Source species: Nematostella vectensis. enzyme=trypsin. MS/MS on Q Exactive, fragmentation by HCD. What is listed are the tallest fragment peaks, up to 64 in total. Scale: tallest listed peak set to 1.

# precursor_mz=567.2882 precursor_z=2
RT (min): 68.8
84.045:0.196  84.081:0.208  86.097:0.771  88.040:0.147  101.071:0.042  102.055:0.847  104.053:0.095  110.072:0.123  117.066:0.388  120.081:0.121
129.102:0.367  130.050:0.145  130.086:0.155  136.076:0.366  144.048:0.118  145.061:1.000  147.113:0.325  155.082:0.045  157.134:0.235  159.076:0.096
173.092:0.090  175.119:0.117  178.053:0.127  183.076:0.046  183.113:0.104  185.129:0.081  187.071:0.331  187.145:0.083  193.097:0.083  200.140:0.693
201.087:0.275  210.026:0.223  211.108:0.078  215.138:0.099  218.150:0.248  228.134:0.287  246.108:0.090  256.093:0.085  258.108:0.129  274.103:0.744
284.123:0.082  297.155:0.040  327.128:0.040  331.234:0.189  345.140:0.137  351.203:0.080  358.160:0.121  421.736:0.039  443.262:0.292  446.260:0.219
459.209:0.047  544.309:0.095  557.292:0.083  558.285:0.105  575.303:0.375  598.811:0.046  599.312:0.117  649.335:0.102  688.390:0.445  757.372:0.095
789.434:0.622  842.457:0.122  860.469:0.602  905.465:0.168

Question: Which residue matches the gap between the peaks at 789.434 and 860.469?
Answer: gap=71.035; residue=alanine (A); residue mass=71.037

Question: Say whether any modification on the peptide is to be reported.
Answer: The answer is no.

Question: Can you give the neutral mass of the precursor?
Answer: Multiplying (m/z − 1.00728) by 2 gives a neutral mass of 1132.562 Da.

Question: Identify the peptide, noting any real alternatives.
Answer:
1. SGEATLEDLAK - 99%

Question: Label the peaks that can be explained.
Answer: 84.05 [E-H2O immonium], 84.08 [K-NH3 immonium], 86.10 [L/I immonium], 88.04 [D immonium], 102.06 [E immonium], 117.07 [a2], 129.10 [y1-H2O], 130.09 [y1-NH3], 145.06 [b2], 147.11 [y1], 155.08 [internal AT-H2O], 157.13 [internal LA-CO], 159.08 [internal GE-CO], 173.09 [internal AT], 183.08 [internal EA-H2O], 185.13 [internal LA], 187.07 [internal GE], 187.15 [internal TL-CO], 200.14 [y2-H2O], 201.09 [internal EA], 215.14 [internal TL], 218.15 [y2], 246.11 [a3], 256.09 [b3-H2O], 258.11 [internal GEA], 274.10 [b3], 327.13 [b4-H2O], 331.23 [y3], 345.14 [b4], 358.16 [internal LED], 421.74 [y8-H2O++], 446.26 [y4], 459.21 [internal TLED], 557.29 [y5-H2O], 558.29 [precursor-H2O++], 575.30 [y5], 688.39 [y6], 789.43 [y7], 842.46 [y8-H2O], 860.47 [y8]

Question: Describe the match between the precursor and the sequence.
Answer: By calculation the m/z is 567.2879, which means an error of +0.6 ppm.

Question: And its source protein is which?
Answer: Peptidyl-prolyl cis-trans isomerase (NEMVEDRAFT_v1g170242, A7SG38), residues 85 to 95 (shared; other genes: 1).

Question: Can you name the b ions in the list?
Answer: b2, b3 and b4.

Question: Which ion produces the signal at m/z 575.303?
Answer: The annotation at m/z 575.303 is y5, which stands for the last 5 residues (EDLAK), charge 1+.